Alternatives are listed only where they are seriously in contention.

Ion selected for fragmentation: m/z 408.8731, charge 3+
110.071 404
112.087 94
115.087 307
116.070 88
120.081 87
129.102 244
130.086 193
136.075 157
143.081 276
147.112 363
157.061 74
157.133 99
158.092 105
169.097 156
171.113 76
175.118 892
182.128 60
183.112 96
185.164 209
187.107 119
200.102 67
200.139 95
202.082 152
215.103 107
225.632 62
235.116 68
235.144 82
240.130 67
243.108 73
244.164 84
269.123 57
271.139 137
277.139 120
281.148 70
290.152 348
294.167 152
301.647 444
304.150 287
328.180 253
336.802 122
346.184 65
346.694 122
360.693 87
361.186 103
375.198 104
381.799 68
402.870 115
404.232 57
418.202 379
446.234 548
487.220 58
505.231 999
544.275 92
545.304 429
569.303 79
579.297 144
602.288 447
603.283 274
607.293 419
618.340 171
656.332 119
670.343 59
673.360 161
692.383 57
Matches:
- HRPSELSGGER | 99%
Modified residues: none
Chemical formula: C49H81N19O18
Precursor error: -2.6 ppm
Explained intensity: 39%
Peak annotations:
110.071: imm H
112.087: imm R-NH3
158.092: y_1-NH3+
175.118: y_1+
187.107: b_3-H2O++
202.082: SGG internal
277.139: b_2-NH3+
294.167: b_2+
304.150: b_5++
360.693: b_6++
361.186: y_3+
402.870: precursor-H2O+++
418.202: y_4+
487.220: y_5-H2O+
505.231: y_5+
544.275: y_10++
579.297: a_5+
607.293: b_5+

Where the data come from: Digestion was done with trypsin. MS instrument: Q Exactive | fragmentation: HCD.